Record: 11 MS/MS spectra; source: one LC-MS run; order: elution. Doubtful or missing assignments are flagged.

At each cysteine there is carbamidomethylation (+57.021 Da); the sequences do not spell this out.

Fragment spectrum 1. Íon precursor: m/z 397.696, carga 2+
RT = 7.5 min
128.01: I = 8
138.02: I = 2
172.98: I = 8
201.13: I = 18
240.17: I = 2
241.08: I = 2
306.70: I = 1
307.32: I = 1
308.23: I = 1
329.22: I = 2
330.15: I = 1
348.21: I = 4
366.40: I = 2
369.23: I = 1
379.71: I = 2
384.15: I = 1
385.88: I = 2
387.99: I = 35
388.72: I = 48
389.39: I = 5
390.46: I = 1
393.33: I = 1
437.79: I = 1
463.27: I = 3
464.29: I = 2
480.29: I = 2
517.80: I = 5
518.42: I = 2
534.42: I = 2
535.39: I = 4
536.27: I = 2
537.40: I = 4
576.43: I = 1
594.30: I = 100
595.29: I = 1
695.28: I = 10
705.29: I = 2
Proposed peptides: unknown

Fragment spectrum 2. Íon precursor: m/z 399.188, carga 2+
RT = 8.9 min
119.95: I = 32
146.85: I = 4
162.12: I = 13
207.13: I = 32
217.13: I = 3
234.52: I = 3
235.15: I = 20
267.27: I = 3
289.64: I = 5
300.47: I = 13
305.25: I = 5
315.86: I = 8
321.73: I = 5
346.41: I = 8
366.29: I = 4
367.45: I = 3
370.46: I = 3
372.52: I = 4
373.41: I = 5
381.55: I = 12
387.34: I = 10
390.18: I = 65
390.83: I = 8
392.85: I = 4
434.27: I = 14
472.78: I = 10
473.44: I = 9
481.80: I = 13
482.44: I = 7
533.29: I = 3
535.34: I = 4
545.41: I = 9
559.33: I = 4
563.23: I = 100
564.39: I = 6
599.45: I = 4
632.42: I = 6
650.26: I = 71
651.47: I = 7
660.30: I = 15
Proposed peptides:
  FSEEGTK - probable, 90%
Chemical formula: C34H52N8O14
Stretches of unproven order: G5-K7
Matched peaks:
119.95: I = 32 "?"
146.85: I = 4 "?"
162.12: I = 13 "?"
207.13: I = 32 "a2"
217.13: I = 3 "b2-18"
234.52: I = 3 "?"
235.15: I = 20 "b2"
267.27: I = 3 "?"
289.64: I = 5 "?"
300.47: I = 13 "?"
305.25: I = 5 "y3"
315.86: I = 8 "?"
321.73: I = 5 "?"
346.41: I = 8 "?"
366.29: I = 4 "?"
367.45: I = 3 "?"
370.46: I = 3 "?"
372.52: I = 4 "?"
373.41: I = 5 "?"
381.55: I = 12 "?"
387.34: I = 10 "?"
390.18: I = 65 "prec-18(2+)"
390.83: I = 8 "?"
392.85: I = 4 "?"
434.27: I = 14 "y4"
472.78: I = 10 "?"
473.44: I = 9 "?"
481.80: I = 13 "?"
482.44: I = 7 "?"
533.29: I = 3 "?"
535.34: I = 4 "?"
545.41: I = 9 "y5-18"
559.33: I = 4 "?"
563.23: I = 100 "y5"
564.39: I = 6 "y5 isotope"
599.45: I = 4 "?"
632.42: I = 6 "y6-18"
650.26: I = 71 "y6"
651.47: I = 7 "?"
660.30: I = 15 "?"

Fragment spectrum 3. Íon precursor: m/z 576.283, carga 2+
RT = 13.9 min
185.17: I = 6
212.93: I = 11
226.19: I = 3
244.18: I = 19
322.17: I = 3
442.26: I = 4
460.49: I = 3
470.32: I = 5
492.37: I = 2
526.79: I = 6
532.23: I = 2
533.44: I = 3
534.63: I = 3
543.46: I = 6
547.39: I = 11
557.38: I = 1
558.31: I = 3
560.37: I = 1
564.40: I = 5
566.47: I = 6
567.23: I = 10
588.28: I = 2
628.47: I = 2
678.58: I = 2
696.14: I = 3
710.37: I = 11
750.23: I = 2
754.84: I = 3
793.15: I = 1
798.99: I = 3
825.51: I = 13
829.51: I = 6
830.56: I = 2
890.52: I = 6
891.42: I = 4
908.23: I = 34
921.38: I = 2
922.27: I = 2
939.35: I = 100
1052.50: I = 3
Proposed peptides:
  IVNM(ox)ADM(ox)LGR - uncertain, 60%
Matched peaks:
185.17: I = 6 "a2"
212.93: I = 11 "b2"
226.19: I = 3 "?"
244.18: I = 19 "?"
322.17: I = 3 "?"
442.26: I = 4 "?"
460.49: I = 3 "?"
470.32: I = 5 "y8(2+)"
492.37: I = 2 "?"
526.79: I = 6 "?"
532.23: I = 2 "?"
533.44: I = 3 "?"
534.63: I = 3 "?"
543.46: I = 6 "?"
547.39: I = 11 "?"
557.38: I = 1 "?"
558.31: I = 3 "?"
560.37: I = 1 "?"
564.40: I = 5 "?"
566.47: I = 6 "?"
567.23: I = 10 "prec-18(2+)"
588.28: I = 2 "?"
628.47: I = 2 "?"
678.58: I = 2 "?"
696.14: I = 3 "?"
710.37: I = 11 "?"
750.23: I = 2 "?"
754.84: I = 3 "?"
793.15: I = 1 "?"
798.99: I = 3 "?"
825.51: I = 13 "y7"
829.51: I = 6 "?"
830.56: I = 2 "?"
890.52: I = 6 "?"
891.42: I = 4 "?"
908.23: I = 34 "?"
921.38: I = 2 "y8-18"
922.27: I = 2 "?"
939.35: I = 100 "y8"
1052.50: I = 3 "?"

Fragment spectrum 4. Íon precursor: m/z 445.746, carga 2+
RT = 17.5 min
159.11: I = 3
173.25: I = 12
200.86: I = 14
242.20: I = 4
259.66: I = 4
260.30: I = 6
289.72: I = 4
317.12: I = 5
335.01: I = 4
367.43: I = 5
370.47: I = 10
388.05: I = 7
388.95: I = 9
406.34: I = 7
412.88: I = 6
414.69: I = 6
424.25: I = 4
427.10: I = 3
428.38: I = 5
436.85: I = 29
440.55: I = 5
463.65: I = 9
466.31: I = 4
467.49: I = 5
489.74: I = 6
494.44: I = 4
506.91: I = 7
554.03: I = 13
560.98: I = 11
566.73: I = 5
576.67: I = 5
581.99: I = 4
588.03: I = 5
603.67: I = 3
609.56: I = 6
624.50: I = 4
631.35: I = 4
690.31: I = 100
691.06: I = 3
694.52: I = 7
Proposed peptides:
  TVSDIDLK - outside chance, 25%
Matched peaks:
159.11: I = 3 "?"
173.25: I = 12 "a2"
200.86: I = 14 "b2"
242.20: I = 4 "y2-18"
259.66: I = 4 "?"
260.30: I = 6 "?"
289.72: I = 4 "?"
317.12: I = 5 "?"
335.01: I = 4 "?"
367.43: I = 5 "?"
370.47: I = 10 "?"
388.05: I = 7 "?"
388.95: I = 9 "?"
406.34: I = 7 "?"
412.88: I = 6 "?"
414.69: I = 6 "?"
424.25: I = 4 "?"
427.10: I = 3 "?"
428.38: I = 5 "?"
436.85: I = 29 "prec-18(2+)"
440.55: I = 5 "?"
463.65: I = 9 "?"
466.31: I = 4 "?"
467.49: I = 5 "?"
489.74: I = 6 "?"
494.44: I = 4 "?"
506.91: I = 7 "?"
554.03: I = 13 "?"
560.98: I = 11 "?"
566.73: I = 5 "?"
576.67: I = 5 "?"
581.99: I = 4 "?"
588.03: I = 5 "?"
603.67: I = 3 "?"
609.56: I = 6 "?"
624.50: I = 4 "?"
631.35: I = 4 "b6"
690.31: I = 100 "y6"
691.06: I = 3 "?"
694.52: I = 7 "?"

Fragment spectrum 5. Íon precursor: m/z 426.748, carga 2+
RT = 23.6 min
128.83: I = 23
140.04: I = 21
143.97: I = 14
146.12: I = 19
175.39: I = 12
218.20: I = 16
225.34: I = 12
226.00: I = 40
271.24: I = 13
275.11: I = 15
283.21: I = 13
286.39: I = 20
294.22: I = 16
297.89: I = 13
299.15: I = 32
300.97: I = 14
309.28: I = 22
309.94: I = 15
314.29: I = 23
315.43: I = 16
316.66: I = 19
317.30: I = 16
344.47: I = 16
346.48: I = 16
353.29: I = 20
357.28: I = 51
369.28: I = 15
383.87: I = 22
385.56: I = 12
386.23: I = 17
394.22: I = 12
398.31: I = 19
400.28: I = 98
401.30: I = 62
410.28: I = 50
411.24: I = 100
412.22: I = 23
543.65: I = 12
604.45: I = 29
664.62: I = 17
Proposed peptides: unassigned

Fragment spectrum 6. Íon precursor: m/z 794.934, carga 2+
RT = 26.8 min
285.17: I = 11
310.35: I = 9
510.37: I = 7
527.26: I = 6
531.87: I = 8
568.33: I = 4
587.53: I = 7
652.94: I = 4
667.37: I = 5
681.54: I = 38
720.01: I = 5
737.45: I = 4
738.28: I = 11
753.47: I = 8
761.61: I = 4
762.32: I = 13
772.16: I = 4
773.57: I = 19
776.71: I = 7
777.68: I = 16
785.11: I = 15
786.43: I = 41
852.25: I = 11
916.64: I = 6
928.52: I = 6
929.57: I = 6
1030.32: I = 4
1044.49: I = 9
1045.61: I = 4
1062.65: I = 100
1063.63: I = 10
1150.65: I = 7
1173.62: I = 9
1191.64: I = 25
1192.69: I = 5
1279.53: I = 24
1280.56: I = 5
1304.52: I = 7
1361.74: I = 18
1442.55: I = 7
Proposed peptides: no confident match

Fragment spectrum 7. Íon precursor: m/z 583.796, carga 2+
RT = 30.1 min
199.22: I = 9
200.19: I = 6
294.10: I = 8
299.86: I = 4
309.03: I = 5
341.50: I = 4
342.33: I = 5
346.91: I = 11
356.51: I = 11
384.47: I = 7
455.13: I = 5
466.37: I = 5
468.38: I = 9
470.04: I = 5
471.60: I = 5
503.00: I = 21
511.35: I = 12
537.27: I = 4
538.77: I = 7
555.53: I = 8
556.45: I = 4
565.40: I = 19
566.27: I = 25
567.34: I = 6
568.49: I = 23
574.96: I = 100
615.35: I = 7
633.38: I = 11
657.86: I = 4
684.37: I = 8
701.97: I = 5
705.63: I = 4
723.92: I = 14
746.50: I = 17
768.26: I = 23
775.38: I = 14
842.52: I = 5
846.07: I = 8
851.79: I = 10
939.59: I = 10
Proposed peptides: not identified

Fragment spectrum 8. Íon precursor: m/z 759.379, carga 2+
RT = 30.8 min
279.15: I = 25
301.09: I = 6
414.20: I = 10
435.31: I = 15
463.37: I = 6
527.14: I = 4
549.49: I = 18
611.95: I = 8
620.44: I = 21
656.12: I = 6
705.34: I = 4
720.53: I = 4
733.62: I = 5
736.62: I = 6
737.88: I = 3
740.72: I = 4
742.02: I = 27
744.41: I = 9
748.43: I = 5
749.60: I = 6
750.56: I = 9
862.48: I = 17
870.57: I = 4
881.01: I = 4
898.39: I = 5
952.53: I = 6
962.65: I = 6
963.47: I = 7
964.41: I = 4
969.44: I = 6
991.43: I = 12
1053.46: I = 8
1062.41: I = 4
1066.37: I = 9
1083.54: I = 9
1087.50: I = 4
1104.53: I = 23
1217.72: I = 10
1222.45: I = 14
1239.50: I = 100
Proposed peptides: unidentified

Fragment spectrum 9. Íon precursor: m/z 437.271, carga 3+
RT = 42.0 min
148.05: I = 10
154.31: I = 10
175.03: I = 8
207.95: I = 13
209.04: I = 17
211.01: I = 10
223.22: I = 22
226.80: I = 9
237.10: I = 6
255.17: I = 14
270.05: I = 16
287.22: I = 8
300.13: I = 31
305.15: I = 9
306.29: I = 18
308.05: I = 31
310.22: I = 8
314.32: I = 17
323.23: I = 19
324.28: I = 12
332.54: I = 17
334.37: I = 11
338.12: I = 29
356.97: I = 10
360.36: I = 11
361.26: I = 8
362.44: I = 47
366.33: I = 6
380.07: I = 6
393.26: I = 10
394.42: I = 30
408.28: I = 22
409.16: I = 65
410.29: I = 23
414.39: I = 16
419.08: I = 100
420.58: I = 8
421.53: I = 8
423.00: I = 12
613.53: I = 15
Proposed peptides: no confident match

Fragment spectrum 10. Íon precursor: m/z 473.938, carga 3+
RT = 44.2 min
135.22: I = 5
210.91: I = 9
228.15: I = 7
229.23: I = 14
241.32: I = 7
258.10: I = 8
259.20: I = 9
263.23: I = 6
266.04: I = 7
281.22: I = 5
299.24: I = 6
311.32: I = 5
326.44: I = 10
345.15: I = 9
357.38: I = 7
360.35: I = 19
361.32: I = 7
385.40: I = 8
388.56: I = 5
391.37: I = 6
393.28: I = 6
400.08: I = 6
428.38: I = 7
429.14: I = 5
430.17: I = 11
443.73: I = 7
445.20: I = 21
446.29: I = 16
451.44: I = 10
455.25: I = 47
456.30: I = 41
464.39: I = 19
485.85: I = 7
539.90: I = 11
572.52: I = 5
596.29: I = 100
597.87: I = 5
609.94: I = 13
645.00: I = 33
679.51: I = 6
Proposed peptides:
  MPILNKFSKWR - uncertain, 50%
Matched peaks:
135.22: I = 5 "?"
210.91: I = 9 "?"
228.15: I = 7 "?"
229.23: I = 14 "b2"
241.32: I = 7 "?"
258.10: I = 8 "?"
259.20: I = 9 "?"
263.23: I = 6 "?"
266.04: I = 7 "?"
281.22: I = 5 "?"
299.24: I = 6 "?"
311.32: I = 5 "?"
326.44: I = 10 "?"
345.15: I = 9 "?"
357.38: I = 7 "?"
360.35: I = 19 "y8(3+)"
361.32: I = 7 "?"
385.40: I = 8 "?"
388.56: I = 5 "?"
391.37: I = 6 "?"
393.28: I = 6 "?"
400.08: I = 6 "?"
428.38: I = 7 "?"
429.14: I = 5 "?"
430.17: I = 11 "?"
443.73: I = 7 "?"
445.20: I = 21 "?"
446.29: I = 16 "?"
451.44: I = 10 "?"
455.25: I = 47 "b4"
456.30: I = 41 "?"
464.39: I = 19 "?"
485.85: I = 7 "?"
539.90: I = 11 "y8(2+)"
572.52: I = 5 "?"
596.29: I = 100 "y9(2+)"
597.87: I = 5 "?"
609.94: I = 13 "?"
645.00: I = 33 "y10(2+)"
679.51: I = 6 "b6-18"

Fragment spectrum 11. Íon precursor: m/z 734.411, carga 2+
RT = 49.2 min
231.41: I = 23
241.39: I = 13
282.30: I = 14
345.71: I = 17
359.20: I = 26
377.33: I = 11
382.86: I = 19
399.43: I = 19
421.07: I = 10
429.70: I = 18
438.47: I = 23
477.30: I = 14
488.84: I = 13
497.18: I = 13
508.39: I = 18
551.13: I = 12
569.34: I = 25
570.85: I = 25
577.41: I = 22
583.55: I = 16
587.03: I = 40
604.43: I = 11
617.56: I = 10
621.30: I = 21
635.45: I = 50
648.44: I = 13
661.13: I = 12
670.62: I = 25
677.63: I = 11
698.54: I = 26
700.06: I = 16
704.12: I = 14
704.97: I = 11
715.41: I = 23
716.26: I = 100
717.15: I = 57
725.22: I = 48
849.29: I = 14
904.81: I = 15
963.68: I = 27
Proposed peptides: unidentified

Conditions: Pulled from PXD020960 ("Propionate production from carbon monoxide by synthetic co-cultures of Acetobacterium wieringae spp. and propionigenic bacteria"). The study covers Acetobacterium wieringae and Anaerotignum neopropionicum DSM 3847. Cell pellets lysed in SDS buffer with sonication; 60 µg protein run shortly on SDS-PAGE, lane cut into four slices, reduced, alkylated, in-gel trypsin digested, C18 cleanup; nanoLC C18 reversed phase, LTQ-Orbitrap XL positive mode, data-dependent CID MS/MS, label-free quantitation. Sample details: strain: Acetobacterium wieringae strain JM + Anaerotignum neopropionicum DSM 3847; material: cell pellet; treatment: carbon monoxide with 20 mM acetate; medium: basal medium with 1 mM formate, 0.1 g/L yeast extract, 20 mM acetate, CO/N2/CO2 (50:30:20) headspace; time: day 4; extract: SDS lysate, in-gel trypsin digest; fraction: gel slice 2. Digest: trypsin. Acquired with CID fragmentation. Fragment masses are of low resolution, good to about 0.5 m/z.